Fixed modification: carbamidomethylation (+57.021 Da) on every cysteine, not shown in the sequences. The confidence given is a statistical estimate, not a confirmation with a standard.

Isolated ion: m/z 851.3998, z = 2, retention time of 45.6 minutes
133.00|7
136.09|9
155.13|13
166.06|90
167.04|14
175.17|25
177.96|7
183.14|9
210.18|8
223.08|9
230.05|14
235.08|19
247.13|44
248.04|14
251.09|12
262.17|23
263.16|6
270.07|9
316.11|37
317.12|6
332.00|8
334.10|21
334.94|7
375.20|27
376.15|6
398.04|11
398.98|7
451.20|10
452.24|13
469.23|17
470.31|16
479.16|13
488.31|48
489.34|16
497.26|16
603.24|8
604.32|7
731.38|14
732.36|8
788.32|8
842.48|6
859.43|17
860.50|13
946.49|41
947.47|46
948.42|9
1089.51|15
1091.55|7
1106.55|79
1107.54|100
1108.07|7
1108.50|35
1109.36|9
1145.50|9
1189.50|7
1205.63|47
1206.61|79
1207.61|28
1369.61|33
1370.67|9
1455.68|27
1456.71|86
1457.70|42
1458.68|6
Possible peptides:
* VM[Oxidation]SYVCSQQDILSR (99%)
Mods: oxidation on M2
Formula: C70H116N20O25S2
Precursor mass error: -0.7 ppm
Intensity explained: 40%
Bond coverage: 11 of 13
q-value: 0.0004
Measured neutral mass: 1700.785 Da
Stretches of unproven order: V1-M2, Q9-D10
Fragment assignments: 1106.55: y9, 488.31: y4, 1205.63: y10, 247.13: b2, 946.49: y8, 316.11: b3-H2O, 375.20: y3, 1455.68: y12, 175.17: y1, 262.17: y2, 334.10: b3, 859.43: y7, 469.23: a4, 489.34: y4 M+1, 497.26: b4, 1089.51: y9-NH3, 731.38: y6, 230.05: b2-NH3, 479.16: b4-H2O, 136.09: Y immonium, 603.24: y5 or y10++, 732.36: y6 M+1, 376.15: y3 M+1

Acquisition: Protease: trypsin. Fragmentation was done with HCD. Fragment m/z values are accurate only to about 0.5.